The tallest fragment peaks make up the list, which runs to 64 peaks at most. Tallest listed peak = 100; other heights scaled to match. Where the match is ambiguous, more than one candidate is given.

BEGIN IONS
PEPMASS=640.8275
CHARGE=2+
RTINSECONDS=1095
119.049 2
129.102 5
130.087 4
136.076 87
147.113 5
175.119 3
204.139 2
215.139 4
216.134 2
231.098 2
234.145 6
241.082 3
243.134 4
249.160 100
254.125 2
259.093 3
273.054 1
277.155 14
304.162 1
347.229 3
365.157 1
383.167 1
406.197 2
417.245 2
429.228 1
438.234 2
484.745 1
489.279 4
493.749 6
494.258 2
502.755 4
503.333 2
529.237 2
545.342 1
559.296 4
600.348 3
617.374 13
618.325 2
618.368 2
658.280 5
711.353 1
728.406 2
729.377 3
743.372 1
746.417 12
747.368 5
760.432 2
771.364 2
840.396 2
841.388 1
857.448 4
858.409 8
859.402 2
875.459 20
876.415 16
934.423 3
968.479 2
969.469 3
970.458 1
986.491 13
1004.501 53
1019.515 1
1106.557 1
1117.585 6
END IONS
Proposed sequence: YIEEENRLSK
Assignment confidence: 99%
Close rivals: none
Mods: none
Theoretical neutral mass: 1279.6408 Da
Error: -0.3 ppm
Matched intensity: 82%
Backbone bonds with an ion: 9 of 9
Residues the ladder does not order: none
What each peak is: y1-H2O (129.102), y1-NH3 (130.087), immonium Y (136.076), y1 (147.113), internal IE-CO (215.139), y2-H2O (216.134), internal EE-CO (231.098), y2 (234.145), internal EE-H2O (241.082), internal IE (243.134), a2 (249.160), internal EE (259.093), b2 (277.155), y3 (347.229), b3 (406.197), y7-H2O 2+ (429.228), y7 2+ (438.234), y8-H2O 2+ (493.749), y8 2+ (502.755), y4 (503.333), internal EENR (529.237), y9 2+ (559.296), y5-NH3 (600.348), y5 (617.374), y6-H2O (728.406), y6 (746.417), y7-H2O (857.448), y7 (875.459), b7 (934.423), y8-H2O (986.491), y8 (1004.501), y9 (1117.585)

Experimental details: Conditions of this sample: run type: standard. Spectra were acquired by HCD fragmentation. Sample: chemically synthesised peptides.